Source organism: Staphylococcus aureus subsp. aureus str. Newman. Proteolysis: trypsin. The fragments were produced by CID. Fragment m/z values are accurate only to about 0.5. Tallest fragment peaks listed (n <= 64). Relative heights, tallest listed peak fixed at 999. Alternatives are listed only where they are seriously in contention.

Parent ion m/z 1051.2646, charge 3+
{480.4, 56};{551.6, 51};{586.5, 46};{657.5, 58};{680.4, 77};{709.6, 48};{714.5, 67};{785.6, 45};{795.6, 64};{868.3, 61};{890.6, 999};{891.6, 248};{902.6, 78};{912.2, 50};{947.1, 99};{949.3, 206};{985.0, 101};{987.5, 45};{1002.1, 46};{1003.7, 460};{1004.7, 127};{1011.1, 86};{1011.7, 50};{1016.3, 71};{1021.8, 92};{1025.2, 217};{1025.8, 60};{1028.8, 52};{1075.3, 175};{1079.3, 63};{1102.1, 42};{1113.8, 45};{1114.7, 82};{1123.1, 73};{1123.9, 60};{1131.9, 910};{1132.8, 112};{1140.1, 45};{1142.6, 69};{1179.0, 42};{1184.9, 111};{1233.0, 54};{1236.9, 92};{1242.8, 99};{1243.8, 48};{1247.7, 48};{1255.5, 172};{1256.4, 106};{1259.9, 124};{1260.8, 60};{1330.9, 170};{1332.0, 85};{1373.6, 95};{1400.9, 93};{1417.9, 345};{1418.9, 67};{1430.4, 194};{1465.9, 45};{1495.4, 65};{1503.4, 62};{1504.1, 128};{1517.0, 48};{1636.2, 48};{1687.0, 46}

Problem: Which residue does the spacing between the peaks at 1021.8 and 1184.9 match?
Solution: Gap: 163.1 | Match: tyrosine (Y) | Residue mass: 163.1

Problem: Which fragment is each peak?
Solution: 680.4: y6 | 890.6: y8 | 1003.7: y9 | 1259.9: y11 | 1330.9: y12 | 1417.9: y13 | 709.6: y13²⁺ | 1517.0: y14 | 1687.0: y16 | 949.3: y18²⁺ | 985.0: y19²⁺ | 795.6: b7 | 1021.8: b9 | 1184.9: b10 | 1465.9: b13 | 1636.2: b15 | 868.3: b16²⁺ | 947.1: b18²⁺ | 1011.1: b19²⁺ | 1075.3: b20²⁺ | 1236.9: b23²⁺ | 1373.6: b26²⁺ | 1114.7: y10-NH3 | 1242.8: y11-NH3 | 1400.9: y13-NH3 | 902.6: b17-H2O²⁺ | 1131.9: y10 or b21²⁺ | 891.6: y8+i | 1004.7: y9+i | 1243.8: y11-NH3+i | 1260.8: y11+i | 1332.0: y12+i | 1418.9: y13+i

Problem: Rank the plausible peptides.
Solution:
* INDQKPVLLYAPIGLVSAQQLPLSDALFK | confident, 99%

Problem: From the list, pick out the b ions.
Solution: b7, b9, b10, b13, b15, b16, b18, b19, b20, b23 and b26.

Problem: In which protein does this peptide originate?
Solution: Uncharacterized protein (NWMN_2269, A0A0H3KA77), residues 400 to 428.

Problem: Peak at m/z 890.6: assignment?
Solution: The ion at m/z 890.6 is y8, corresponding to the last 8 residues (PLSDALFK), charge 1+.

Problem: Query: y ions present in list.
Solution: y6, y8, y9, y11, y12, y13, y14, y16, y18 and y19.